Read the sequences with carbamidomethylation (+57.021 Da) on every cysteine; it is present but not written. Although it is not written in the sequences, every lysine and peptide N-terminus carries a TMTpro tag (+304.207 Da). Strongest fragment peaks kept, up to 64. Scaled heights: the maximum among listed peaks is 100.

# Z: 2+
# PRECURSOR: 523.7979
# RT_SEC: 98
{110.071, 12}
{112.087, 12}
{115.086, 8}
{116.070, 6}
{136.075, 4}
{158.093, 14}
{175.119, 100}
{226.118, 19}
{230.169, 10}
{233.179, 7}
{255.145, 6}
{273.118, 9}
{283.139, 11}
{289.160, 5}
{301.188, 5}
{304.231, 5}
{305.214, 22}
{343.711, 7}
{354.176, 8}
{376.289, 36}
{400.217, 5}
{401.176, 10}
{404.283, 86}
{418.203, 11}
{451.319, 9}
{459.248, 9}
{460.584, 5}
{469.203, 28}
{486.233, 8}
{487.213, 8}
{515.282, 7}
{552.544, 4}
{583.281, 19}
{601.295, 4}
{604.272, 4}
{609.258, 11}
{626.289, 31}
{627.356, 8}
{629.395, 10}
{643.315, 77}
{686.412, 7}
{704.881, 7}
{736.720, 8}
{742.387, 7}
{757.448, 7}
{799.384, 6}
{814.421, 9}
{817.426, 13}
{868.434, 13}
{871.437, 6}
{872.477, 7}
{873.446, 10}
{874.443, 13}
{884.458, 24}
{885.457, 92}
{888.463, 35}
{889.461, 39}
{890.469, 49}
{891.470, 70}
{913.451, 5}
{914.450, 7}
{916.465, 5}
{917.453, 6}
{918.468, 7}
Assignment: VPQGADR
Confidence: 95%
Calculated monoisotopic mass: 1045.5841 Da; Backbone bonds with an ion: 5 of 6; Neutral mass: 1045.581 Da; Residues whose order the peaks leave open: P2-Q3
Labelled peaks: 112.087 = imm R-NH3; 158.093 = y1-NH3; 175.119 = y1; 273.118 = y2-NH3; 283.139 = int PQG; 305.214 = whole tag; 354.176 = int PQGA; 376.289 = a1; 401.176 = y4-NH3; 404.283 = b1; 418.203 = y4; 469.203 = int PQGAD; 515.282 = precursor-NH3++; 626.289 = y6-NH3; 629.395 = b3; 643.315 = y6; 686.412 = b4; 757.448 = b5; 872.477 = b6

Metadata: Species sampled: Homo sapiens. Sample conditions: run type: fraction series; material: spinal cord tissue; extract: high-pH reversed-phase peptide fraction; fraction: 56. Protein digestion was performed with trypsin. The instrument was Orbitrap Astral, and the fragmentation method was HCD.